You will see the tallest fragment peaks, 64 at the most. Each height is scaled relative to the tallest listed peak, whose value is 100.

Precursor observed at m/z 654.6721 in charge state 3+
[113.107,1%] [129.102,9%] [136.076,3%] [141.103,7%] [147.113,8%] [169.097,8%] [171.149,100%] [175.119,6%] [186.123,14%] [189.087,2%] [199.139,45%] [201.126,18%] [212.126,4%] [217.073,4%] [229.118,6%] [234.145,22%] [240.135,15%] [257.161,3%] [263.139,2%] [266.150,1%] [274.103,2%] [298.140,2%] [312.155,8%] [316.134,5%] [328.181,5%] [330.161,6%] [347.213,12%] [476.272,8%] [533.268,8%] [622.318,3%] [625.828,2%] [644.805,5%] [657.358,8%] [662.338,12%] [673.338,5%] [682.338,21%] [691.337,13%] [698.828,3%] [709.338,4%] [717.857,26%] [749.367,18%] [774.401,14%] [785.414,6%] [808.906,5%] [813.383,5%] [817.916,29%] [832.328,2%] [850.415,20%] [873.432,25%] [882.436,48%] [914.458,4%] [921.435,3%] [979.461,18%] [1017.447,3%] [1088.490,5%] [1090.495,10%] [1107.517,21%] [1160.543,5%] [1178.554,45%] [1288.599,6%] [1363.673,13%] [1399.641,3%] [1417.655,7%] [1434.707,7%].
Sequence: VVESLAK[Carbamidomethyl]AQETSGEEISK
Probability correct: 0.90
Calculated mass: 1960.9953 Da; Matched intensity: 67%; Source protein: Insulin-like growth factor-binding protein 1 (IGFBP1, P08833); Location: 183-200; Protein's organism: Homo sapiens
Explained peaks:
129.102,y1-H2O
147.113,y1
171.149,a2
189.087,internal TS
229.118,internal VE
234.145,y2
257.161,internal AK[Carbamidomethyl]
274.103,internal SGE
476.272,y4
662.338,y6
673.338,y12-H2O++
682.338,y12++
709.338,y13-NH3++
717.857,y13++
749.367,y7
774.401,y14++
808.906,y15-H2O++
817.916,y15++
850.415,y8
873.432,y16-H2O++
882.436,y16++
979.461,y9
1090.495,y10-NH3
1107.517,y10
1160.543,y11-H2O
1178.554,y11
1363.673,y12
1434.707,y13

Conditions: This sample is of Homo sapiens origin. Digestion protease: trypsin. The peptides were measured on Orbitrap Exploris 480.